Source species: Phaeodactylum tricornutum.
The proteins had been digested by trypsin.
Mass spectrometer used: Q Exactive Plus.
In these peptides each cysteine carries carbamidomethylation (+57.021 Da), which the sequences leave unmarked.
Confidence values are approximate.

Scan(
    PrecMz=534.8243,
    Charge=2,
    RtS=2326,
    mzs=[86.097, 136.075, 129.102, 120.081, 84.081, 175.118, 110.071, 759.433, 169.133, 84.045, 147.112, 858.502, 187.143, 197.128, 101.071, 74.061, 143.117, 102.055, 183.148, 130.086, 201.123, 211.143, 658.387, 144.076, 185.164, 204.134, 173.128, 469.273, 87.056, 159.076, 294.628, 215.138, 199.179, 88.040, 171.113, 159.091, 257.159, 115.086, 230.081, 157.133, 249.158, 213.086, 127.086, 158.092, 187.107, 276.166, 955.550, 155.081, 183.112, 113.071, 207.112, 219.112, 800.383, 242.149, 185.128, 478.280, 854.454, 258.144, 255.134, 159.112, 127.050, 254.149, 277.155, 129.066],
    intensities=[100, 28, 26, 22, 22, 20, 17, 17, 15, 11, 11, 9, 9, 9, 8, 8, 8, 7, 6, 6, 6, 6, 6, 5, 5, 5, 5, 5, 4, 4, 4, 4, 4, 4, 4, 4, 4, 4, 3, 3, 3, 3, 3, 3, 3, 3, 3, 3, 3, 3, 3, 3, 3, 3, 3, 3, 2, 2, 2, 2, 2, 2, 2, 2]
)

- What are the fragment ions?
  175.12 -> y1, 658.39 -> y6, 759.43 -> y7, 858.50 -> y8, 955.55 -> y9, 478.28 -> y9^2, 211.14 -> b2, 158.09 -> y1-NH3, 257.16 -> y2-NH3, 469.27 -> y9-H2O^2, 183.15 -> a2, 258.14 -> VTG internal, 74.06 -> imm T, 84.05 -> imm E-H2O, 86.10 -> imm L/I, 102.06 -> imm E

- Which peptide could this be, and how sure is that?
  LPVTGVEVVR - secure

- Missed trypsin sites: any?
  None.

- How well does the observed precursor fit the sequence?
  Referenced to the computed m/z of 534.8242, the error is +0.1 ppm.

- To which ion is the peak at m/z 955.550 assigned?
  The annotation at m/z 955.550 is y9, which stands for the last 9 residues (PVTGVEVVR), charge 1+.